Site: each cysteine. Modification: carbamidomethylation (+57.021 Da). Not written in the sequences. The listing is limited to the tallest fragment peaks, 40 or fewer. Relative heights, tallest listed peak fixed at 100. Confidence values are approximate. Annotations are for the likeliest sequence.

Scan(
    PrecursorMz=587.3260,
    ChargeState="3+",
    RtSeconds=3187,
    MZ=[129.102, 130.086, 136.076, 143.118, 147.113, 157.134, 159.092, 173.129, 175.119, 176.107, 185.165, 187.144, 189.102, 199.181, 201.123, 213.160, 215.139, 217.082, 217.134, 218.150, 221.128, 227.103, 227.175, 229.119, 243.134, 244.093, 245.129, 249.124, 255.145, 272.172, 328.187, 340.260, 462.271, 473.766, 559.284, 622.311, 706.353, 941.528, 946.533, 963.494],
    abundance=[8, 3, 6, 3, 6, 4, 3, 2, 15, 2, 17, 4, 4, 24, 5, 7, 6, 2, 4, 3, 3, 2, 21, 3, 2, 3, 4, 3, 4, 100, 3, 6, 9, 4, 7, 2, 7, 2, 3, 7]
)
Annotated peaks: 175.119 y1 +R, 272.172 y2 +P, 559.284 y5 +TAD, 706.353 y6 +F, 963.494 y9 +SGL, 227.175 b2 +LL, 340.260 b3 +L, 941.528 b9, 255.145 y2-NH3, 199.181 a2, 187.144 internal LT-CO, 215.139 internal LT, 217.082 internal TD, 221.128 internal FT-CO, 244.093 internal DQ, 249.124 internal FT
Leading candidate: LLLLTDQSGLFTADPR (prob. 0.99)
PTMs: none; Mass error: +2.6 ppm; Bond coverage: 8 of 15; Source protein: Glutamate 5-kinase (proB, B6EIF1); Residues: 166-181; Order taken from the database: L4-Q7, S8-G9, T12-D14

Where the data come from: Sample from Aliivibrio salmonicida LFI1238. The sample: strain: LFI1238; medium: minimal medium with 1% beta-chitin as sole carbon source; time: mid-exponential phase. The protein sample was treated with trypsin for digestion. Instrument = Q Exactive; fragmentation = HCD.